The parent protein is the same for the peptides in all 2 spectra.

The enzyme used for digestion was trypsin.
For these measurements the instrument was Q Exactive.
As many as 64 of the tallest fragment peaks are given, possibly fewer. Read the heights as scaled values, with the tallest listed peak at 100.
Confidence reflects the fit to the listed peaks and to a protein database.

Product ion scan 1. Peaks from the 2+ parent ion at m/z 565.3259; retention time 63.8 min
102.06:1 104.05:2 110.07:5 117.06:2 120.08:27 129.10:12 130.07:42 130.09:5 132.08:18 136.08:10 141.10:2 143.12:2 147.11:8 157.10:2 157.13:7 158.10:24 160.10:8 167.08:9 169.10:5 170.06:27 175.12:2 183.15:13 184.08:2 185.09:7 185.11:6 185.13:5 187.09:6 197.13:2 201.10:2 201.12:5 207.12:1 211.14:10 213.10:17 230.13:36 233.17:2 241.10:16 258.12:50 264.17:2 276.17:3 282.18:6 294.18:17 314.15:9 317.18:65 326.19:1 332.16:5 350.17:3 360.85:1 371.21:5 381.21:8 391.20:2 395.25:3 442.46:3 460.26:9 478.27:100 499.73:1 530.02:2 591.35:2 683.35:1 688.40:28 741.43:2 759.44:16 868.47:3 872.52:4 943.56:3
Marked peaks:
  147.11 y1 +K
  294.18 y2 +F
  381.21 y3 +S
  478.27 y4 +P
  591.35 y5 +L
  688.40 y6 +P
  759.44 y7 +A
  872.52 y8 +I
  943.56 y9 +A
  258.12 b2 +WA
  371.21 b3 +I
  129.10 y1-H2O
  130.09 y1-NH3
  276.17 y2-H2O
  460.26 y4-H2O
  741.43 y7-H2O
  230.13 a2
  141.10 AP-CO internal
  157.10 PS-CO internal
  157.13 AI-CO internal
  167.08 PS-H2O internal
  169.10 AP internal
  183.15 PL-CO internal
  185.09 PS internal
  185.13 AI internal
  211.14 PL internal
  282.18 IAP internal
  314.15 PSF-H2O internal
  332.16 PSF internal
  120.08 immonium F
Top candidate: WAIAPLPSFK
Confidence: 0.99

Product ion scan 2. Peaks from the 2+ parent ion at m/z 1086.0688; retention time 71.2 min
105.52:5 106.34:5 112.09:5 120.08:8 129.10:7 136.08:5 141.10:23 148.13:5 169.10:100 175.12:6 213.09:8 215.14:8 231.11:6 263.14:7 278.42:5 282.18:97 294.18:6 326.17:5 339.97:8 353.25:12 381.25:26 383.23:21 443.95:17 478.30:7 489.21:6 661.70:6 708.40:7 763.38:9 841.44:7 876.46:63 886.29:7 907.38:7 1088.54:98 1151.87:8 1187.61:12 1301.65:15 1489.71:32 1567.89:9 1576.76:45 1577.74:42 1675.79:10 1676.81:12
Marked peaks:
  175.12 y1 +R
  763.38 y6
  876.46 y7 +I
  1088.54 y9 +PD
  1187.61 y10 +V
  1301.65 y11 +N
  1489.71 y13 +GM
  1576.76 y14 +S
  1675.79 y15 +V
  215.14 b2 +LT
  383.23 b4 +PA
  294.18 b3-H2O
  478.30 b5-H2O
  141.10 PA-CO internal
  169.10 PA internal
  213.09 PD internal
  282.18 PAL internal
  326.17 PDI internal
  381.25 PALV internal
  112.09 immonium R-NH3
  120.08 immonium F
Top candidate: LTPALVSGMNVPDIFQAQNR
Confidence: 0.99

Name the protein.
ABC transporter, solute-binding protein (FUT82_03110, A0A0B7GVX3, Treponema phagedenis).

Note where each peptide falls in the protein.
LTPALVSGMNVPDIFQAQNR (81-100), WAIAPLPSFK (290-299).

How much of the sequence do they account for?
Of 429 residues, they cover 30 (7%).